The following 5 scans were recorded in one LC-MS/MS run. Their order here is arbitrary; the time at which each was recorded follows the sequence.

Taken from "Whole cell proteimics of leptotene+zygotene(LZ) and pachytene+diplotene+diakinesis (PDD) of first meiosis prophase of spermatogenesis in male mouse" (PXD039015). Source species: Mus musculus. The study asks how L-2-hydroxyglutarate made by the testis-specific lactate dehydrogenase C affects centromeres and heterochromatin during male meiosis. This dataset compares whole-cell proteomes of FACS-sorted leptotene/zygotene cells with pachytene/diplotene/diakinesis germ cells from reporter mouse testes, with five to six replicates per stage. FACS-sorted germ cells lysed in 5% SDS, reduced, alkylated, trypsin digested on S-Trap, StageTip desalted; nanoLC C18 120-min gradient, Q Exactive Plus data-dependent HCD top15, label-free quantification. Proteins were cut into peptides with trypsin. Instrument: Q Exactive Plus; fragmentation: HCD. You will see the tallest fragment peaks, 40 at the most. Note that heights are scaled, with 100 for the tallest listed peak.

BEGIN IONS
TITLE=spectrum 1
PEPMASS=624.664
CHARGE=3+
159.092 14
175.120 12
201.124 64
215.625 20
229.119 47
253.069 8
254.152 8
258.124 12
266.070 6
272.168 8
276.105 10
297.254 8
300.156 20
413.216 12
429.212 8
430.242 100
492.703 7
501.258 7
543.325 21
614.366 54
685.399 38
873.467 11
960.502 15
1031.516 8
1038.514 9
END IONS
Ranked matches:
* DLAWELLASGMAALPGTR (confidence 99%)
Annotation: y1 (175.12), y4 (430.24), y4^2 (215.63), y5 (543.33), y5^2 (272.17), y6 (614.37), y7 (685.40), y9 (873.47), y10 (960.50), y11 (1031.52), b2 (229.12), b3 (300.16), y4-NH3 (413.22), b10-H2O (1038.51), a2 (201.12), internal-AW (258.12), internal-WEL (429.21), Imm-W (159.09)
Elution time: 149.0 minutes

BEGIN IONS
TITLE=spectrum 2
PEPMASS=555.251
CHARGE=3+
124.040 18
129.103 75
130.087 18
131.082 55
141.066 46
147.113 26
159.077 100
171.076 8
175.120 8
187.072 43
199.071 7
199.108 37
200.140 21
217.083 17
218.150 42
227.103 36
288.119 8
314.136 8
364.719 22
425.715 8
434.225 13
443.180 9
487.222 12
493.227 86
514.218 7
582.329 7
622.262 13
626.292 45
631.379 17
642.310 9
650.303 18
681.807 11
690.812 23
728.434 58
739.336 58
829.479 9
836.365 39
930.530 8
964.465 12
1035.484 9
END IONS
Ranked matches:
* GEPESEAKGESESEAK (confidence 99%)
Annotation: y1 (147.11), y2 (218.15), y4 (434.23), y6 (650.30), y8 (836.37), y9 (964.47), y12^2 (626.29), y13^2 (690.81), y14^2 (739.34), y14^3 (493.23), b2 (187.07), y1-H2O (129.10), y1-NH3 (130.09), y2-H2O (200.14), y13-H2O^2 (681.81), a2 (159.08), internal-ES-H2O (199.07), internal-EP-CO (199.11), internal-ES (217.08), internal-EP (227.10), internal-SEA (288.12), internal-PES (314.14), internal-EPES (443.18), internal-PESEA (514.22), internal-PESEAK (642.31)
Elution time: 48.6 minutes

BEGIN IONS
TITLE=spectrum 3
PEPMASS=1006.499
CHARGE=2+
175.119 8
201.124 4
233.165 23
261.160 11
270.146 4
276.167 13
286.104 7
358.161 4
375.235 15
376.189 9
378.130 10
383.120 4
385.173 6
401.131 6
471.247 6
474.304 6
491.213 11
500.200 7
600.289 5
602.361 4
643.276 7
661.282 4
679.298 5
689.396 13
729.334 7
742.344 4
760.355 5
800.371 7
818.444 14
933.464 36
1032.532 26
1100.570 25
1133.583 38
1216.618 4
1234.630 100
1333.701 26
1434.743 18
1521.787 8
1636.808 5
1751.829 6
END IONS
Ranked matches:
* LFDDSTVTTVDESQVVTR (confidence 99%)
Annotation: y1 (175.12), y2 (276.17), y3 (375.24), y4 (474.30), y5 (602.36), y6 (689.40), y7 (818.44), y8 (933.46), y9 (1032.53), y10 (1133.58), y11 (1234.63), y12 (1333.70), y13 (1434.74), y14 (1521.79), y15 (1636.81), y16 (1751.83), b2 (261.16), b3 (376.19), b4 (491.21), b6 (679.30), y11-H2O (1216.62), b6-H2O (661.28), b7-H2O (760.36), a2 (233.17), internal-TV (201.12), internal-FDD (378.13)
Elution time: 105.6 minutes

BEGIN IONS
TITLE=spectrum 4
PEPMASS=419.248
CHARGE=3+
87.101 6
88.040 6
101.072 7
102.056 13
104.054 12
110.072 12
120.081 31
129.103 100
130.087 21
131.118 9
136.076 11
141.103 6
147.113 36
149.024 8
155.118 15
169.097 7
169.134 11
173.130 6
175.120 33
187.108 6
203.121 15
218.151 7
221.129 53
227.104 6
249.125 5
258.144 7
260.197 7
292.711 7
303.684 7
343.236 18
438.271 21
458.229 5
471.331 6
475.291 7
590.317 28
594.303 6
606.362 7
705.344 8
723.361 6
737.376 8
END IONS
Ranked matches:
* KVDDVDIKPVK (confidence 99%)
Annotation: y1 (147.11), y3 (343.24), y4 (471.33), y5^2 (292.71), b4 (458.23), y1-H2O (129.10), y1-NH3 (130.09), Imm-D (88.04)
Elution time: 64.2 minutes

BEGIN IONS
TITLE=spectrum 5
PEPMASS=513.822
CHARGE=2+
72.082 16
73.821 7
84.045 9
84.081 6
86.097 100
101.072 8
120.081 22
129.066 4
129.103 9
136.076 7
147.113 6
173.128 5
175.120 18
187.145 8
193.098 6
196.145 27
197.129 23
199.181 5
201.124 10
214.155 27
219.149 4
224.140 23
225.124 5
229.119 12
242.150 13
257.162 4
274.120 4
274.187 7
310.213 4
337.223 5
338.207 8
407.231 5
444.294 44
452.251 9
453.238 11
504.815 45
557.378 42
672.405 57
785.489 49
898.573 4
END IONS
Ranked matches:
* QLIDLGIVR (confidence 99%)
Annotation: y1 (175.12), y2 (274.19), y4 (444.29), y5 (557.38), y6 (672.41), y7 (785.49), y8 (898.57), b2 (242.15), y2-NH3 (257.16), b2-H2O (224.14), b2-NH3 (225.12), b3-H2O (337.22), b3-NH3 (338.21), b4-H2O (452.25), b4-NH3 (453.24), a1 (101.07), a2 (214.16), precursor-H2O^2 (504.82), internal-ID-CO (201.12), internal-ID (229.12), Imm-V (72.08), Imm-Q-NH3 (84.05), Imm-L/I (86.10)
Elution time: 110.2 minutes